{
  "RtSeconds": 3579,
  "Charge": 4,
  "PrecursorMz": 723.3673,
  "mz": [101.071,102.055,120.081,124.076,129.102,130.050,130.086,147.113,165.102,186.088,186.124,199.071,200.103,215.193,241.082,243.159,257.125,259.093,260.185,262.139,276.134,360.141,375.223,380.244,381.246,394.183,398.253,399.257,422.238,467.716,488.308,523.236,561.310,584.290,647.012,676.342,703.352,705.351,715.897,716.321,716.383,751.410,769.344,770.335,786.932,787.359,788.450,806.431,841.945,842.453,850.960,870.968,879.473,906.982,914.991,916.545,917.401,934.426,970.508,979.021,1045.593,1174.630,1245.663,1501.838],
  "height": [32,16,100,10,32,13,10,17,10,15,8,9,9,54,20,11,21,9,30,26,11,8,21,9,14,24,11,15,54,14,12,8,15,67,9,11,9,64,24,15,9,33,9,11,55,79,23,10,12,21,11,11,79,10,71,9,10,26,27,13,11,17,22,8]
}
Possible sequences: {"[Acetyl]-SETNKNAFQAGQAAGKAEEKSNVLLDK": "99%"}
Formula: C122H200N36O45
Calculated mass: 2889.4468 Da
Precursor mass error: -2.3 ppm
Explained intensity: 70%
Bond coverage: 22 of 26
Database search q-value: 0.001
Taxon: Arabidopsis thaliana
Observed mass: 2889.440 Da
Order not shown by the fragments: K5-N6, G15-K16, S21-V23
Fragment ions: 147.113 y1, 262.139 y2, 375.223 y3, 488.308 y4, 788.450 y7, 916.545 y8, 1045.593 y9, 1174.630 y10, 1245.663 y11, 715.897 y13++, 751.410 y14++, 786.932 y15++, 850.960 y16++, 879.473 y17++, 914.991 y18++, 979.021 y19++, 806.431 y23+++, 130.050 b1, 259.093 b2, 360.141 b3, 716.321 b6, 787.359 b7, 394.183 b7++, 934.426 b8, 467.716 b8++, 129.102 y1-H2O, 130.086 y1-NH3, 842.453 y16-NH3++, 870.968 y17-NH3++, 970.508 y19-NH3++, 241.082 b2-H2O, 769.344 b7-H2O, 770.335 b7-NH3, 917.401 b8-NH3, 523.236 b9-NH3++, 102.055 a1, 186.088 int NA, 186.124 int GK, 200.103 int QA, 257.125 int QAG, 276.134 int FQ, 101.071 immonium Q, 120.081 immonium F

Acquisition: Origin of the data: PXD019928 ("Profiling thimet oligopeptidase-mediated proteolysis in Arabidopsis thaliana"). Species: Arabidopsis thaliana. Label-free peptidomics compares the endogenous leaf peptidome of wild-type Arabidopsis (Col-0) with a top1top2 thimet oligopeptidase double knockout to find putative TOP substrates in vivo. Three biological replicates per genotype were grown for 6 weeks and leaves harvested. Leaves ground in liquid N2, extracted with 10% TCA in acetone; peptides isolated by SCX SPE, desalted on C18; nanoLC on HSS T3 C18, 5-40% acetonitrile gradient; Q Exactive HF-X positive mode, top-20 DDA HCD. Experimental condition: strain: Col-0; material: leaf (rosette); time: 6 weeks; extract: TCA/acetone extract, SCX peptide enrichment. Digest: trypsin. Mass spectrometer used: Q Exactive HF-X.